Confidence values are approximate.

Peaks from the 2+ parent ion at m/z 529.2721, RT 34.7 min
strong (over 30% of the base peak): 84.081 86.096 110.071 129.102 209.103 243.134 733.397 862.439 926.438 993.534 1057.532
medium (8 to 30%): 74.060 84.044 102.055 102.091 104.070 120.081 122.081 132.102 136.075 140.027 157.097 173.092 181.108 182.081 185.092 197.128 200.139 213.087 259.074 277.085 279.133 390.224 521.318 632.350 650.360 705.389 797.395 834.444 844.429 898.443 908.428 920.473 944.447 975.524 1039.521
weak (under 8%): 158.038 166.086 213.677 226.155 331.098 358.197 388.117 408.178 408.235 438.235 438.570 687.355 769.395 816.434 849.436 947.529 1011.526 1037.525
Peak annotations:
m/z 84.044: imm. E-18
m/z 84.081: imm. K-17
m/z 86.096: imm. L/I
m/z 102.055: imm. E
m/z 110.071: imm. H
m/z 132.102: y1
m/z 181.108: a2
m/z 209.103: b2
m/z 243.134: y2-18
m/z 390.224: b4-18
m/z 408.178: y3
m/z 408.235: b4
m/z 521.318: b5
m/z 632.350: b6-18
m/z 650.360: b6
m/z 733.397: b7-64
m/z 797.395: b7
m/z 849.436: y7
m/z 862.439: b8-64
m/z 898.443: a8
m/z 908.428: b8-18
m/z 920.473: y8
m/z 926.438: b8
m/z 1057.532: precursor
Best match: HAKAIEM(+15.99)EL
Estimated probability: 0.99
Modified residues: oxidation on M7
Calculated monoisotopic mass: 1056.5274 Da
Precursor error: +2.1 ppm
Intensity explained: 58%
Bond coverage: 7 of 8
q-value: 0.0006
From protein: Dynactin subunit 1 (DCTN1, Q14203)
Residues: 565-573
Observed mass: 1056.530 Da
Order taken from the database: K3-A4

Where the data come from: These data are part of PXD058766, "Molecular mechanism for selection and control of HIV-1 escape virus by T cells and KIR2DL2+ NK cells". Species listed for the study: Homo sapiens and Human immunodeficiency virus 1. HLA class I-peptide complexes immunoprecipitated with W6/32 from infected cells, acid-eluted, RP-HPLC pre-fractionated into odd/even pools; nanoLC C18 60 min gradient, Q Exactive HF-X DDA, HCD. The sample: strain: CD4.221-C*12:02; material: B lymphoblastoid cells; treatment: HIV-1 NL4-3 infection; genotype: virus wild type; time: 3 days post infection; extract: HLA class I peptides (W6/32 immunoprecipitation); fraction: odd fraction pool. Digestion enzyme: none used.